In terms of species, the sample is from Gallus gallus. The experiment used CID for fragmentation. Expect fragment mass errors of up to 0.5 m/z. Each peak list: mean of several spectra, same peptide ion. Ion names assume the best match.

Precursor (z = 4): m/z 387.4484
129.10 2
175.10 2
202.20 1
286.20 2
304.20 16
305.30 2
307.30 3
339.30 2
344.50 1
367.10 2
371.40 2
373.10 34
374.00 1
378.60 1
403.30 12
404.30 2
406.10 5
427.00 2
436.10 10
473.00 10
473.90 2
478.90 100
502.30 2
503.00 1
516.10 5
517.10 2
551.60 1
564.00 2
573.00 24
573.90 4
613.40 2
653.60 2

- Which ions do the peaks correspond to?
  * 304.20 = y2 +ER
* 403.30 = y3 +V
* 613.40 = y5 +PI
* 307.30 = y5^2+
* 653.60 = y10^2+
* 478.90 = y11^3+ +K
* 573.00 = b9^2+
* 564.00 = b9-H2O^2+
* 436.10 = y7^2+ or y10^3+
* 473.00 = y11-NH3^3+ or y11-H2O^3+
* 404.30 = y3 isotope

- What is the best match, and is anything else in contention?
  * IKDC(+57.02)C(+57.02)EKPIVER - very high

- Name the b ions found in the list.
  b9.